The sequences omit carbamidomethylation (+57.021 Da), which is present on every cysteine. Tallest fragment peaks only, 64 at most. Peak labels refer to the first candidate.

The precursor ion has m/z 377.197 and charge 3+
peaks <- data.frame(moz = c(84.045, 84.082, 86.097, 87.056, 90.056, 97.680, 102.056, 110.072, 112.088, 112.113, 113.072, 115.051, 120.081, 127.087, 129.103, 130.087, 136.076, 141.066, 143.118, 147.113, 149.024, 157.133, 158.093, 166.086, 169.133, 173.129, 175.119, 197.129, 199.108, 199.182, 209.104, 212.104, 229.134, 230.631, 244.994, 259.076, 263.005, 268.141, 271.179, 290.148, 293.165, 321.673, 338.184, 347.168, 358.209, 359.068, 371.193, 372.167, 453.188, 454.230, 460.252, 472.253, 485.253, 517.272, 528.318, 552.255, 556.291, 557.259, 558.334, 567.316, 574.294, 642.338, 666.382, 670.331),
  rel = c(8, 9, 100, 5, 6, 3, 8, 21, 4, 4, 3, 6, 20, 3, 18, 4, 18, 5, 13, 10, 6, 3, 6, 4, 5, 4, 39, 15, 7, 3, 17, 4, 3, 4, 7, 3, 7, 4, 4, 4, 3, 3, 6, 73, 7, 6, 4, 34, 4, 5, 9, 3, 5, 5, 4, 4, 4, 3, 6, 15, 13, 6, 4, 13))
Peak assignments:
175.119	y1 +R
290.148	y2 +D
347.168	y3 +G
460.252	y4 +L
230.631	y4^2+
517.272	y5 +G
574.294	y6 +G
209.104	b2 +AH
372.167	b3 +Y
485.253	b4 +L
556.291	b5 +A
670.331	b7 +GG
158.093	y1-NH3
642.338	a7
371.193	precursor-H2O^3+
87.056	internal GG-CO
115.051	internal GG
86.097	L/I immonium
110.072	H immonium
112.088	R-NH3 immonium
136.076	Y immonium
Call: AHYLAGGLGDR
Estimated confidence: 99%
Modifications: none
Share of listed intensity explained: 60%
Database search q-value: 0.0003
Protein match: Tryptophan--tRNA ligase (trpS, A0A7H8U9I1)
Residues: 261-271
Neutral mass: 1128.569 Da

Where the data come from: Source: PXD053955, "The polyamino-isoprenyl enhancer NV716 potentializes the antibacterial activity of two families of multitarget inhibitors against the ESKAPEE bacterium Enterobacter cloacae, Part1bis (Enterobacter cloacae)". Organism(s): Enterobacter cloacae. Sample conditions: strain: ATCC 23355; material: cell lysate; extract: streptavidin enrichment of click-labelled proteins. Proteolysis was carried out with trypsin. Instrument used: Q Exactive Plus. Multiply charged fragments may be listed at their singly charged m/z, since the data were charge-deconvoluted.